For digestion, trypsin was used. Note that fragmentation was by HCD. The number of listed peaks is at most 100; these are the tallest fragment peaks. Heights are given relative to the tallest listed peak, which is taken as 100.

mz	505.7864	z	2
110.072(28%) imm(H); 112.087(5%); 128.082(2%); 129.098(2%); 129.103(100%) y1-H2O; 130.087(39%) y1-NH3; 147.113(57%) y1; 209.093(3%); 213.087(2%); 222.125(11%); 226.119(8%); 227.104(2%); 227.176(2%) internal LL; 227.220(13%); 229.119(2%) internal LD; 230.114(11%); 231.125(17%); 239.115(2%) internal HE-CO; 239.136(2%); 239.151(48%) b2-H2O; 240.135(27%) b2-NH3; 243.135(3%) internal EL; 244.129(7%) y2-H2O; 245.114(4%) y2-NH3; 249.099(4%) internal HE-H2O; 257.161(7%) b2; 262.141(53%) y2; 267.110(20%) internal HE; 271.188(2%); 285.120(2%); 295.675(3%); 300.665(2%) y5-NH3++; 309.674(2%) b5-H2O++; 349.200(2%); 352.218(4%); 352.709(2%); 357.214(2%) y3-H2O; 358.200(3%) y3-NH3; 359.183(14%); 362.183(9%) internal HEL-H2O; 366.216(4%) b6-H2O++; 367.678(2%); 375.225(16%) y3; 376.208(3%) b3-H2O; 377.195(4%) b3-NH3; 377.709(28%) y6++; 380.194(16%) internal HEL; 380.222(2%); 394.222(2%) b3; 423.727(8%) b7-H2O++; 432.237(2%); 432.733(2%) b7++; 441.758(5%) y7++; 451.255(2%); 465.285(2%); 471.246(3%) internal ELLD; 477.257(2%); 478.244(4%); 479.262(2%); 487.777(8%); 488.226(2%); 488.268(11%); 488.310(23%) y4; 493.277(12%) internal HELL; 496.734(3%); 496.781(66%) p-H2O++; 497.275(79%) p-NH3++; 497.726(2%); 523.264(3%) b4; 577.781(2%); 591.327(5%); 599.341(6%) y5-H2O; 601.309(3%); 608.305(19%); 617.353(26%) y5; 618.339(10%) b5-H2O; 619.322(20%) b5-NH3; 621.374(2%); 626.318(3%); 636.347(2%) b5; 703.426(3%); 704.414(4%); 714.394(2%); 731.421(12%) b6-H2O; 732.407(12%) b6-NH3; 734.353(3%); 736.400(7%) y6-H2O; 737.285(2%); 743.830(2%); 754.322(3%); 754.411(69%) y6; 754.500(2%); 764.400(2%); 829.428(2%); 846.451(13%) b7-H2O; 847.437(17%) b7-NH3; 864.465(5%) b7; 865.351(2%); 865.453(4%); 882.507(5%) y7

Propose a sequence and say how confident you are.
QKHELLDK (99%)

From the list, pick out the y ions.
y1, y2, y3, y4, y5, y6 and y7.